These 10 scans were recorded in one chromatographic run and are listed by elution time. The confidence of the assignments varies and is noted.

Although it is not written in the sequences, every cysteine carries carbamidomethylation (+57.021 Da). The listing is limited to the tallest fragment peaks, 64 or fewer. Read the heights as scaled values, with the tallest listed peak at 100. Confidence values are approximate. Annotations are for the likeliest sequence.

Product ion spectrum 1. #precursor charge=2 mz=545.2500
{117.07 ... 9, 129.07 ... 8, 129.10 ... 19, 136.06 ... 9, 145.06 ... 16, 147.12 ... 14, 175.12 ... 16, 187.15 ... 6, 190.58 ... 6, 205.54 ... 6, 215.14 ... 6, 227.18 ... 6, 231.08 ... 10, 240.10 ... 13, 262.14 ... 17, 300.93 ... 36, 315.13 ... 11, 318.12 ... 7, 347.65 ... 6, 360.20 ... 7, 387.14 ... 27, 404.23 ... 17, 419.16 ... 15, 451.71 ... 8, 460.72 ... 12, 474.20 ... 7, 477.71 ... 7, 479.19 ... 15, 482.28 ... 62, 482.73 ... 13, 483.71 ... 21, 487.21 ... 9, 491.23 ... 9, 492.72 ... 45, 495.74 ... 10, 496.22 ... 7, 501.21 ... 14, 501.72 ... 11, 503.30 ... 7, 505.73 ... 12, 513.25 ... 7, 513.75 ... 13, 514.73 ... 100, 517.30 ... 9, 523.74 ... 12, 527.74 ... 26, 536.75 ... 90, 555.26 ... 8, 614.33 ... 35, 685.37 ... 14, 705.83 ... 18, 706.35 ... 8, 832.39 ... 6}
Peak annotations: -
Suggested sequence: none found

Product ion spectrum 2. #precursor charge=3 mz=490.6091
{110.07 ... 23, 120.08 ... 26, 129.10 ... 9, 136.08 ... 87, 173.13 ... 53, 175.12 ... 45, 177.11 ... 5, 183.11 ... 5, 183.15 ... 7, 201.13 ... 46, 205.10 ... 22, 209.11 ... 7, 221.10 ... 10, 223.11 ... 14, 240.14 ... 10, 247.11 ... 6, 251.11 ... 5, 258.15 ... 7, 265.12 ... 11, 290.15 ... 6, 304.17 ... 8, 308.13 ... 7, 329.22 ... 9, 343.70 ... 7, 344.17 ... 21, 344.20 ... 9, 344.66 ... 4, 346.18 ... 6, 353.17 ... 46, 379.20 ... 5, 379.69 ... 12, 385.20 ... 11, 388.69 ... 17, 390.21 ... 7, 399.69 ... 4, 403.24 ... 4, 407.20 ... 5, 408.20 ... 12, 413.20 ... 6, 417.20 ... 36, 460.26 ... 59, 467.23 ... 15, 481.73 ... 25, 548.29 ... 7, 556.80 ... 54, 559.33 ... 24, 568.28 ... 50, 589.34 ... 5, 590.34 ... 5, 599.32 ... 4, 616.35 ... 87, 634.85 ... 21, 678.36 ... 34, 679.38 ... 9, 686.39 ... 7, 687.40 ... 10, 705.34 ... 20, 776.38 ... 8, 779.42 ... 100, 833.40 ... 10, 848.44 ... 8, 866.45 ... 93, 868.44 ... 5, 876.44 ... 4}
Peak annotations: 556.80 [y9 2+]; 173.13 [a2]; 201.13 [b2]; 175.12 [y1]; 678.36 [y12 2+]; 634.85 [y11 2+]; 240.14 [b3-H2O]; 548.29 [y9-NH3 2+]; 258.15 [b3]; 290.15 [y2]; 183.11 [b2-H2O]; 590.34 [b11 2+]
Suggested sequence: ISGVPIVNNREDR selected as M+1 (85%); else something else (15%)
Modifications: none
Monoisotopic mass: 1467.7794 Da
Probably co-isolated: ISYGVGVER [z=2] - 304.17 [y2]; 460.26 [y4]; 559.33 [y5]; 616.35 [y6]; 779.42 [y7]; 866.45 [y8]

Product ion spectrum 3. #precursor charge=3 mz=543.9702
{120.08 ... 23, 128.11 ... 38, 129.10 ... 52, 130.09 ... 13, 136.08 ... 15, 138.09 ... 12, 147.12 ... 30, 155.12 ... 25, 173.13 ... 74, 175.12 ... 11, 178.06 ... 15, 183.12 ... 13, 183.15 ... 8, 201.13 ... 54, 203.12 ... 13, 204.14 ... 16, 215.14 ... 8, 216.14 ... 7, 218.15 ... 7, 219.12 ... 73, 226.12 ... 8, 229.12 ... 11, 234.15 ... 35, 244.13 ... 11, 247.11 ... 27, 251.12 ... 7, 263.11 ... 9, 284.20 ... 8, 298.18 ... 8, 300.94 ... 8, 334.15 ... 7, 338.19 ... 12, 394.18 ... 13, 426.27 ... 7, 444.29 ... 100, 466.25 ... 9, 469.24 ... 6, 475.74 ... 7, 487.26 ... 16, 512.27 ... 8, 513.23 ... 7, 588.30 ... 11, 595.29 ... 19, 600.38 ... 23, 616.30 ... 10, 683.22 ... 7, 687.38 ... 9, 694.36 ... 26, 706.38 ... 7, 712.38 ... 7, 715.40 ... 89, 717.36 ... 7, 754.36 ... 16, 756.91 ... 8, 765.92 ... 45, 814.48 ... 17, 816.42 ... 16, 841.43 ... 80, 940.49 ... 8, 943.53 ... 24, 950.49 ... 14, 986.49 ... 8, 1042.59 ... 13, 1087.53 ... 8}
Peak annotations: -
Suggested sequence: no reliable match

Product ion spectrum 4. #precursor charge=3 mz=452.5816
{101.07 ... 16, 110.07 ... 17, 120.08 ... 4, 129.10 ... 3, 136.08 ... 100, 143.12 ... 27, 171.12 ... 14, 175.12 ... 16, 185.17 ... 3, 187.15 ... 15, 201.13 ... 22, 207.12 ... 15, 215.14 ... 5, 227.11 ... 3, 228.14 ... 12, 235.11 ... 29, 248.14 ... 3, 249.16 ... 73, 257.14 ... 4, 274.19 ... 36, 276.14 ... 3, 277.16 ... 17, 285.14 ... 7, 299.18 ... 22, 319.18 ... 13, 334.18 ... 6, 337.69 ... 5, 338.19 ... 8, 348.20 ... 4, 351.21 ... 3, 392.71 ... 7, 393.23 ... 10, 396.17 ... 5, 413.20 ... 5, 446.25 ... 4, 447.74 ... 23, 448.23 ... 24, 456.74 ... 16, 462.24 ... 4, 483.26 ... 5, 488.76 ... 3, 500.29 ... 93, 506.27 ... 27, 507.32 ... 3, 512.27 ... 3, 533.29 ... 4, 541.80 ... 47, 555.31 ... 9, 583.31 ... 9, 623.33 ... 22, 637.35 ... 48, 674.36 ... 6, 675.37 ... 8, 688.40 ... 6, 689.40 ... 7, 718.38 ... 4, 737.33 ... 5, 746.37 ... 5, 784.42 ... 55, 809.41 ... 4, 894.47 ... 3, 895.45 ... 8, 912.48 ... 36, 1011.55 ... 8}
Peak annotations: -
Suggested sequence: not identified

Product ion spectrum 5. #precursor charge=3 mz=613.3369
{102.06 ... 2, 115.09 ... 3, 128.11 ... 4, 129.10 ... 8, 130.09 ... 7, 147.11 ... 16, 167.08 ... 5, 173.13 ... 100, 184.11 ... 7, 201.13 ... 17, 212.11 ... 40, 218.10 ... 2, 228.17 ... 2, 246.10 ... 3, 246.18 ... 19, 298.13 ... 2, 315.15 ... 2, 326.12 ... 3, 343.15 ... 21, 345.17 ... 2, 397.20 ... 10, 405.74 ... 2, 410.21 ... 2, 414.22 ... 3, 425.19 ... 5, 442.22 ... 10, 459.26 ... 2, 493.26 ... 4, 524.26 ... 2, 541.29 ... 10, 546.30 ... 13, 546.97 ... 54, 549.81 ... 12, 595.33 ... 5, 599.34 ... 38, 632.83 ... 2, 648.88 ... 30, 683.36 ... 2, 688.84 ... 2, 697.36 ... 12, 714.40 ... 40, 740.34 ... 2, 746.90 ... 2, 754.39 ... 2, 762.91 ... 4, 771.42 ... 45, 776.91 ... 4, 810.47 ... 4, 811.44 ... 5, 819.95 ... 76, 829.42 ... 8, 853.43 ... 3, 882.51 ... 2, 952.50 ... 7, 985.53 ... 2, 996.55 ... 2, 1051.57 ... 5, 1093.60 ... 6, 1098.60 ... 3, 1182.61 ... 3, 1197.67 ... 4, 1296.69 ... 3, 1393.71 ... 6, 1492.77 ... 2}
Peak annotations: -
Suggested sequence: unknown

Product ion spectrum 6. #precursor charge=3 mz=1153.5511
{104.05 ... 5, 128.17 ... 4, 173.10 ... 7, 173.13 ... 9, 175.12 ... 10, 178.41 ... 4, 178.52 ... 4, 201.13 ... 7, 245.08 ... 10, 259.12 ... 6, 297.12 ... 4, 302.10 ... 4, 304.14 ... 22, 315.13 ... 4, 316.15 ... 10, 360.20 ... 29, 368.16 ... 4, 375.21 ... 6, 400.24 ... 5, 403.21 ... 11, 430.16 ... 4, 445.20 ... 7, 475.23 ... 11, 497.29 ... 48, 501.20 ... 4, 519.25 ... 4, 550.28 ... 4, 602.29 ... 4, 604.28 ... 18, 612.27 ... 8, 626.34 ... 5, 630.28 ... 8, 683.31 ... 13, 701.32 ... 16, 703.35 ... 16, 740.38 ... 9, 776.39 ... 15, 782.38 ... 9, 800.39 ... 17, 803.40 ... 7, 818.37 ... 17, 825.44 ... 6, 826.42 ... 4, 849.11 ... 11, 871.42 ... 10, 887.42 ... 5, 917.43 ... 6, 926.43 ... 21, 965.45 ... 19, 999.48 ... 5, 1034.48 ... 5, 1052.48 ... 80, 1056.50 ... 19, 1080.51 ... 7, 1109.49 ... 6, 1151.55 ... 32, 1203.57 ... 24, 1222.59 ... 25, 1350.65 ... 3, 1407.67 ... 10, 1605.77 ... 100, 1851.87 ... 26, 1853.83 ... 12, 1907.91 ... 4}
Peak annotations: -
Suggested sequence: unidentified

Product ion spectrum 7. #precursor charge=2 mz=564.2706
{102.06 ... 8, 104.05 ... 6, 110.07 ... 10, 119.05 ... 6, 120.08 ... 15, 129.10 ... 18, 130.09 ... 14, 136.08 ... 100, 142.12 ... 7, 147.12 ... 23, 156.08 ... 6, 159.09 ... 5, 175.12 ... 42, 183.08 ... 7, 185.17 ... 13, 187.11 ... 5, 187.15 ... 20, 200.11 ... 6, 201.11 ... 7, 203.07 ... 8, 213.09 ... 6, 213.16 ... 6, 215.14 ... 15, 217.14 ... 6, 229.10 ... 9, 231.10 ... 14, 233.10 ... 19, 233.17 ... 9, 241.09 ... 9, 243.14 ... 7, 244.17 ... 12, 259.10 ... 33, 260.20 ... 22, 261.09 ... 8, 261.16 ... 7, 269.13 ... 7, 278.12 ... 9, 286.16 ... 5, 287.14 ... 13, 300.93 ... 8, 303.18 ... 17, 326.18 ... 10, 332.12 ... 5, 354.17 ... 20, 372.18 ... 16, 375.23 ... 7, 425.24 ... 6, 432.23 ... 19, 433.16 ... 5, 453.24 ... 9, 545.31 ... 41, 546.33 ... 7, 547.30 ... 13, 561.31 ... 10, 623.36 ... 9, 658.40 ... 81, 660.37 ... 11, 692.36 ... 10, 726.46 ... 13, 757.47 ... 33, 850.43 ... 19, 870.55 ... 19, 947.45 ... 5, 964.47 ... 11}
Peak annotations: -
Suggested sequence: none found

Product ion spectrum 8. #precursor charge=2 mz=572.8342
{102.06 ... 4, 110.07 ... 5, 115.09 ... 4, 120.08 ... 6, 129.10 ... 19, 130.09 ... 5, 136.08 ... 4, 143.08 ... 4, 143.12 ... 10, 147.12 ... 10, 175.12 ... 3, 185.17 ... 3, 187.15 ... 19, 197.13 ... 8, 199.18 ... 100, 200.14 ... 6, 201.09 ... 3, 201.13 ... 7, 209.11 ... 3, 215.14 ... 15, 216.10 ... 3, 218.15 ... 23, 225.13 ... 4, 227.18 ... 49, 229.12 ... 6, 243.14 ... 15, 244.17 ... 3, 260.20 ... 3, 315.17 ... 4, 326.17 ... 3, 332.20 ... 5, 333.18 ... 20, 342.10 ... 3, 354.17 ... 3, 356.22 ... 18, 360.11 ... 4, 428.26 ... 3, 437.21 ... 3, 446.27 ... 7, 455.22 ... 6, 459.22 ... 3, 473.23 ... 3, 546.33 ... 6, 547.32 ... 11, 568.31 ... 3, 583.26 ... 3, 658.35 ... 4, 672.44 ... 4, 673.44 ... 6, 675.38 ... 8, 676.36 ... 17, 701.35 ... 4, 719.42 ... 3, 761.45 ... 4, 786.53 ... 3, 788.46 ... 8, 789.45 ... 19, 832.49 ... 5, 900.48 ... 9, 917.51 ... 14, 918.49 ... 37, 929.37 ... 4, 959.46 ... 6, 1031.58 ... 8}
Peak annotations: 199.18 [a2]; 227.18 [b2]; 918.49 [y8]; 789.45 [y7]; 129.10 [y1-H2O]; 356.22 [b3]; 243.14 [internal LE]; 215.14 [internal LE-CO]; 147.12 [y1]; 900.48 [y8-H2O]; 1031.58 [y9]; 130.09 [y1-NH3]; 225.13 [internal LE-H2O]; 102.06 [imm E]; 428.26 [y4-NH3]; 260.20 [y2]
Suggested sequence: LLERMGANIK (45%); else something else (55%)
Probably co-isolated: LLEIETLNAK [z=2] - 218.15 [y2]; 332.20 [y3]; 546.33 [y5]; 675.38 [y6]; 788.46 [y7]; 917.51 [y8]

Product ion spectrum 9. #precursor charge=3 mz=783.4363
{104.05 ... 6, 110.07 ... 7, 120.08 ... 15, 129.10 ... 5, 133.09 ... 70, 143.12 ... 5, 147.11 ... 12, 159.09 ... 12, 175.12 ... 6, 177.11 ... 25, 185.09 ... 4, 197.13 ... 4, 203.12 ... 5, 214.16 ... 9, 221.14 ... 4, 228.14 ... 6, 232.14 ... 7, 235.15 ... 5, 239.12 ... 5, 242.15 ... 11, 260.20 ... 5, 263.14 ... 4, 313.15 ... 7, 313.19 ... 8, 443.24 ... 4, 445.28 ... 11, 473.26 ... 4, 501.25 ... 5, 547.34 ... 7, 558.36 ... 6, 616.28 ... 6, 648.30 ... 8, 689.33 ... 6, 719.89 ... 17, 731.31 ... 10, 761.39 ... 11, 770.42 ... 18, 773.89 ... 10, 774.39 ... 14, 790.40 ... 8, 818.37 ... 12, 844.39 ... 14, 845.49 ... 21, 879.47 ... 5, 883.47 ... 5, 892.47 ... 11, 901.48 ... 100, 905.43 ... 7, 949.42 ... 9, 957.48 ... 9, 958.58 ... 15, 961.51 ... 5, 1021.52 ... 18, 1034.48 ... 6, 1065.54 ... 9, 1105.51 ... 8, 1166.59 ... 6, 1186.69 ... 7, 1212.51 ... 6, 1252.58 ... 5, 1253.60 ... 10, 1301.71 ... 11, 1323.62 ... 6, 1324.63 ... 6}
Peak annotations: -
Suggested sequence: no confident match

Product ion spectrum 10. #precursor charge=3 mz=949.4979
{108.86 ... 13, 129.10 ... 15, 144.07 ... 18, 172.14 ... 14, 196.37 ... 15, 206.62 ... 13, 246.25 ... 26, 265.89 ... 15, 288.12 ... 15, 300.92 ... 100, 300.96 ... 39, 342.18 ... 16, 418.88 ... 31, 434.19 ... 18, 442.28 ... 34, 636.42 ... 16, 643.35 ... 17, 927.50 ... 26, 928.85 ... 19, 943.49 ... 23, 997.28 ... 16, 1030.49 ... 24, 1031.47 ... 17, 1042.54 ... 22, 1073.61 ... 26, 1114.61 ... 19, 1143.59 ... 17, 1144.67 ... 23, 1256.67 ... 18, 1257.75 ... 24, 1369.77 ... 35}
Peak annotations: -
Suggested sequence: no peptide assigned

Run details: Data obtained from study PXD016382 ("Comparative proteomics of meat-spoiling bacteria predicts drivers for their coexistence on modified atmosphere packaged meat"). Conditions of this sample: material: bacterial cells; medium: meat simulation medium; time: exponential growth phase. Digested with trypsin. The spectra come from Q Exactive HF-X, and fragmentation was by HCD.